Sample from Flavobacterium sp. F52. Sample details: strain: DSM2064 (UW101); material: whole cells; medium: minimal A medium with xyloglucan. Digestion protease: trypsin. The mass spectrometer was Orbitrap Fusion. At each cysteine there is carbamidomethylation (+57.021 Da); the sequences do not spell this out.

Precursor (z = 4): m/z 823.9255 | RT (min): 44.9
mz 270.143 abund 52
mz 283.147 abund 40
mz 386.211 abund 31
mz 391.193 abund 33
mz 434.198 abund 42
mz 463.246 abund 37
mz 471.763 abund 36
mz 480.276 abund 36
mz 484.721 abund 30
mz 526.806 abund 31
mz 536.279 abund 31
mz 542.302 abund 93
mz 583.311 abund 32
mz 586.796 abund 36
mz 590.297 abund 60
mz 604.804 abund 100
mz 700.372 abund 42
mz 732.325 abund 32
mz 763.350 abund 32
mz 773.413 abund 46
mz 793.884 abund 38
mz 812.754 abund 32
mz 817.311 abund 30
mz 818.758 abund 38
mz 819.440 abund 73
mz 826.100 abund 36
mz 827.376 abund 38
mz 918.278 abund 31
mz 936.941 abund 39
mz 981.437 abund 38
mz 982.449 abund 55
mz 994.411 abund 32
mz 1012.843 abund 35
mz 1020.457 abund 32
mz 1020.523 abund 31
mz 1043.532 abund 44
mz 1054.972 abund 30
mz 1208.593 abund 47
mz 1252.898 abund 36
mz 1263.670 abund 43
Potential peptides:
1) LLKPGGCLMISDLITQDTELLNNYTWQR [weak, 60%]
Measured neutral mass: 3291.673 Da
Annotation: 590.297 [y4], 981.437 [y7], 542.302 [b10++], 1043.532 [b19++]